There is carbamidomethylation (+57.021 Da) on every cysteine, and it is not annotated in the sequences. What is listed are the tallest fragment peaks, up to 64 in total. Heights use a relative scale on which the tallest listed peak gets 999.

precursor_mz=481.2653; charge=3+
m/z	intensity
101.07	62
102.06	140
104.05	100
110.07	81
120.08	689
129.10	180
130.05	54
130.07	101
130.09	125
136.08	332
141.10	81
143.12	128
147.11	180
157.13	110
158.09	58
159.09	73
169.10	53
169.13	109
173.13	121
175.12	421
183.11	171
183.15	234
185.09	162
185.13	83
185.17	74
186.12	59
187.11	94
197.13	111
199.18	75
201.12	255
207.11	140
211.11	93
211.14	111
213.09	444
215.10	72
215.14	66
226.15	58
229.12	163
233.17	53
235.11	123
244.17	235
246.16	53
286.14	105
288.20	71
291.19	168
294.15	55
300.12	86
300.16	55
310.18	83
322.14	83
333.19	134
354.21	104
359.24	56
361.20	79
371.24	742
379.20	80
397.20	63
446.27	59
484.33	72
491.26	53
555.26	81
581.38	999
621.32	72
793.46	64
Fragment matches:
102.06 a(1)
120.08 immonium F
158.09 y(1)-NH3
169.10 internal-VS-H2O
169.13 internal-PV-CO
175.12 y(1)
183.15 internal-PL-CO
185.09 internal-SP
186.12 y(3)++
187.11 internal-VS
197.13 internal-PV
201.12 a(2)
207.11 internal-SF-CO
211.11 b(2)-H2O
211.14 internal-PL
213.09 internal-PD
229.12 b(2)
235.11 internal-SF
291.19 y(5)++
300.12 internal-SPD
310.18 b(3)-H2O
322.14 internal-SFS
354.21 y(3)-NH3
371.24 y(3)
484.33 y(4)
581.38 y(5)
793.46 y(7)
Likeliest peptide: EVVSFSPDPLPVR - near certain
Modifications: none
Chemical formula: C66H104N16O20
Source protein: Cytosolic endo-beta-N-acetylglucosaminidase (ENGASE, Q8NFI3)
Location: 61-73
Precursor neutral mass: 1440.774 Da
Order taken from the database: E1-V2, V3-S6, P7-D8, P11-V12

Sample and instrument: The sample originates from Homo sapiens. Recorded for this sample: material: colorectal tissue, microdissected cells (FFPE); clinical group: cancer. The proteins underwent trypsin digestion. Peptides were fragmented with HCD.